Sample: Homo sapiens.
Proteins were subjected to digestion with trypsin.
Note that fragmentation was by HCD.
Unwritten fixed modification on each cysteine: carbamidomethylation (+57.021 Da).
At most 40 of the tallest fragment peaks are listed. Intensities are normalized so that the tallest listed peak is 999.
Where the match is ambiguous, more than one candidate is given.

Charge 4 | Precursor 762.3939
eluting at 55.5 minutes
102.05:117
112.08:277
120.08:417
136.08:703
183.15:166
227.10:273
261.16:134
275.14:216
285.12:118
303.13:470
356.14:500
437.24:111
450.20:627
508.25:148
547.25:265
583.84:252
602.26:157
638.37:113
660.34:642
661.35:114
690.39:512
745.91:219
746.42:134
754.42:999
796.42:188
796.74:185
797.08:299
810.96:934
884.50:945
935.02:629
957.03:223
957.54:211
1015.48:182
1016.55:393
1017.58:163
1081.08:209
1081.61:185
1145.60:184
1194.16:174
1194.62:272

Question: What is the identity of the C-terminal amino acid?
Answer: Lysine, symbol K.

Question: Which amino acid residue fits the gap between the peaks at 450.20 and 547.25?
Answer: Observed 97.05, residue mass 97.05, matched to proline (P).

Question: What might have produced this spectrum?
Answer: [+42.0106]-PYFPIPEEYTFIQNVPLEDRVRGPK [very strong]

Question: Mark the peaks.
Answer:
* 583.84 = y10++
* 690.39 = y12++
* 754.42 = y13++
* 810.96 = y14++
* 884.50 = y15++
* 935.02 = y16++
* 1016.55 = y17++
* 1081.08 = y18++
* 1145.60 = y19++
* 796.42 = y20+++
* 303.13 = b2
* 450.20 = b3
* 547.25 = b4
* 660.34 = b5
* 1015.48 = b8
* 745.91 = y13-NH3++
* 285.12 = b2-H2O
* 112.08 = a1
* 275.14 = a2
* 227.10 = PE internal
* 261.16 = FI internal
* 356.14 = PEE internal
* 437.24 = PIPE internal
* 102.05 = Imm-E
* 120.08 = Imm-F
* 136.08 = Imm-Y

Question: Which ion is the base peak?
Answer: mz=754.42; ion=y13++; description=the last 13 residues (QNVPLEDRVRGPK), charge 2+

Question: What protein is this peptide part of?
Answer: Heterogeneous nuclear ribonucleoprotein U (HNRNPU, Q00839), residues 465 to 489.